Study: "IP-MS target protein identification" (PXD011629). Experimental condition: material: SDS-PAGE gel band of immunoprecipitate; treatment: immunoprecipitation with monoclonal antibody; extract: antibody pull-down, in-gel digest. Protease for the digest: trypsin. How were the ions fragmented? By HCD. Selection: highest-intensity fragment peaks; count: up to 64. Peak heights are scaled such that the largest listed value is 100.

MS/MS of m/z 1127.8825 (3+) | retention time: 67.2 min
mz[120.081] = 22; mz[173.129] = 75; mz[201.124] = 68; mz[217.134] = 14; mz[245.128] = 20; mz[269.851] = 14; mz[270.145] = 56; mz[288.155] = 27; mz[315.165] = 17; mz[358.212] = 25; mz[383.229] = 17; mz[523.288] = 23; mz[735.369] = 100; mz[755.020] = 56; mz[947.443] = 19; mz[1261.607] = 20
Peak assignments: imm F at 120.08, a2 at 173.13, b2 at 201.12, int. PF-CO at 217.13, int. PF at 245.13, b3-H2O at 270.15, b3 at 288.16, int. SLN at 315.17, int. PFL at 358.21, b4-H2O at 383.23, y4 at 523.29, y6 at 735.37, y8 at 947.44, y11 at 1261.61
Proposed sequence: SLSLNPFLWSPFESLC[+57.0215]EIGEKPDPDQTFK
Certainty: tentative, 60%
Observed mass: 3380.626 Da